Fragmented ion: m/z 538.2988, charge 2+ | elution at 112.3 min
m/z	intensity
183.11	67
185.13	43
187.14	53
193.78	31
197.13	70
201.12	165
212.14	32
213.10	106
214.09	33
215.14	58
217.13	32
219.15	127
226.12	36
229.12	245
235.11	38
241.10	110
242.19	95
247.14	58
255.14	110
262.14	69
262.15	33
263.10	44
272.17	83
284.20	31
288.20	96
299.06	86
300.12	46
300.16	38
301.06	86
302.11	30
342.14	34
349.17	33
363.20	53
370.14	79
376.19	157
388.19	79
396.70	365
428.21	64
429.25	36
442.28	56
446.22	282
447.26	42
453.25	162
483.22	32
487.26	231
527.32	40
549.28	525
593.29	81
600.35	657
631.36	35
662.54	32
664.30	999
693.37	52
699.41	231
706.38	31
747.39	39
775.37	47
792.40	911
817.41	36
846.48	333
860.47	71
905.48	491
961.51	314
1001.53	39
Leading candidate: GIIKDWTSR, 0.99
Chemical formula: C48H78N14O14 | Theoretical neutral mass: 1074.5822 Da | Precursor mass error: +0.8 ppm | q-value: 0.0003 | Protein match: Small ribosomal subunit protein uS3 (rpsC, Q8KAH8) | Taxon: Chlorobaculum tepidum | Measured neutral mass: 1074.583 Da | Specificity: one end was not made by the enzyme
Identified fragments: 664.30 [y5], 792.40 [y6], 549.28 [y4], 905.48 [y7], 396.70 [y6^2], 453.25 [y7^2], 242.19 [internal IK], 388.19 [y6-NH3^2], 363.20 [y3], 775.37 [y6-NH3], 527.32 [b5], 262.15 [y2], 284.20 [b3], 302.11 [internal DW]

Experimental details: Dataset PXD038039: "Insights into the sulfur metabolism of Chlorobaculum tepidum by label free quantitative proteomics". Sample: Chlorobaculum tepidum TLS. Label-free proteomics of the green sulfur bacterium Chlorobaculum tepidum at different metabolic states: sulfur production (10 h), start (20 h) and end (40 h) of sulfur consumption after incubation. Whole cell lysates and purified extracellular sulfur globules were analysed. Experimental condition: material: whole cell lysate; time: 40 hours post incubation. Digestion protease: trypsin. Note that fragmentation was by HCD.